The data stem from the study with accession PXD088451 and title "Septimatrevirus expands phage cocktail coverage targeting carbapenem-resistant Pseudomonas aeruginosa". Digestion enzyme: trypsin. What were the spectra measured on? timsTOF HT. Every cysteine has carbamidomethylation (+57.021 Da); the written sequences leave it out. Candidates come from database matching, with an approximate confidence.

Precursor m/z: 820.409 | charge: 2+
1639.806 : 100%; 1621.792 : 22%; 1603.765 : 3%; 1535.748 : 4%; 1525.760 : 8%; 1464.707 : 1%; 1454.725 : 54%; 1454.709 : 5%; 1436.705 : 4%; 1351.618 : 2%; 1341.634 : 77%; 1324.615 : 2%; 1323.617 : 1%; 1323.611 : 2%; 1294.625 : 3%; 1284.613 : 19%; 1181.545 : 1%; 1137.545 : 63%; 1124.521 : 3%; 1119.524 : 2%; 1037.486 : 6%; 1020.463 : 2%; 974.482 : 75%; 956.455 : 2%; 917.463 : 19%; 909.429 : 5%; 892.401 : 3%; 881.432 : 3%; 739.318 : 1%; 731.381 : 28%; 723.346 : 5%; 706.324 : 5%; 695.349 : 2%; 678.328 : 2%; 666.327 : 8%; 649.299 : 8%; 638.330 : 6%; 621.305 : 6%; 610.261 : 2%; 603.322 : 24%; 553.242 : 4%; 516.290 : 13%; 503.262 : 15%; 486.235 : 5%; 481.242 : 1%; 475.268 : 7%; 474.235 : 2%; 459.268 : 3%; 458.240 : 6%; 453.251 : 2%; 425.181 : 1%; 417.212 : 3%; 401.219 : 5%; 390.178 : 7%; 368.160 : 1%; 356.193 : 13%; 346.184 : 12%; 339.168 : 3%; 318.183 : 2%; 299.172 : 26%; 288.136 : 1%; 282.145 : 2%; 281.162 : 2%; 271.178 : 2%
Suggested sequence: NAIGFYGWQSGLGNR
Reliability: confident
PTMs: none | Molecular formula: C74H106N22O21 | Theoretical neutral mass: 1638.7903 Da | Cleavages seen: 12 of 14 | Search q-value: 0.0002 | From protein: Capsid and scaffold protein (A0A6M4B771) | Location: 192-206 | Order taken from the database: G13-R15
Labelled peaks:
1639.806 : 100% <p>; 1621.792 : 22% <?>; 1603.765 : 3% <?>; 1535.748 : 4% <?>; 1525.760 : 8% <y14>; 1464.707 : 1% <?>; 1454.725 : 54% <y13>; 1454.709 : 5% <?>; 1436.705 : 4% <y13-H2O>; 1351.618 : 2% <?>; 1341.634 : 77% <y12>; 1324.615 : 2% <y12-NH3>; 1323.617 : 1% <y12-H2O>; 1323.611 : 2% <?>; 1294.625 : 3% <b12>; 1284.613 : 19% <y11>; 1181.545 : 1% <b11>; 1137.545 : 63% <y10>; 1124.521 : 3% <b10>; 1119.524 : 2% <?>; 1037.486 : 6% <b9>; 1020.463 : 2% <b9-NH3>; 974.482 : 75% <y9>; 956.455 : 2% <?>; 917.463 : 19% <y8>; 909.429 : 5% <b8>; 892.401 : 3% <b8-NH3>; 881.432 : 3% <a8>; 739.318 : 1% <?>; 731.381 : 28% <y7>; 723.346 : 5% <b7>; 706.324 : 5% <b7-NH3>; 695.349 : 2% <a7>; 678.328 : 2% <?>; 666.327 : 8% <b6>; 649.299 : 8% <b6-NH3>; 638.330 : 6% <a6>; 621.305 : 6% <?>; 610.261 : 2% <?>; 603.322 : 24% <y6>; 553.242 : 4% <?>; 516.290 : 13% <y5>; 503.262 : 15% <b5>; 486.235 : 5% <b5-NH3>; 481.242 : 1% <int. IGFY>; 475.268 : 7% <a5>; 474.235 : 2% <?>; 459.268 : 3% <y4>; 458.240 : 6% <?>; 453.251 : 2% <?>; 425.181 : 1% <int. GFYG>; 417.212 : 3% <?>; 401.219 : 5% <?>; 390.178 : 7% <?>; 368.160 : 1% <int. GFY>; 356.193 : 13% <b4>; 346.184 : 12% <y3>; 339.168 : 3% <b4-NH3>; 318.183 : 2% <int. IGF>; 299.172 : 26% <b3>; 288.136 : 1% <?>; 282.145 : 2% <b3-NH3>; 281.162 : 2% <b3-H2O>; 271.178 : 2% <a3>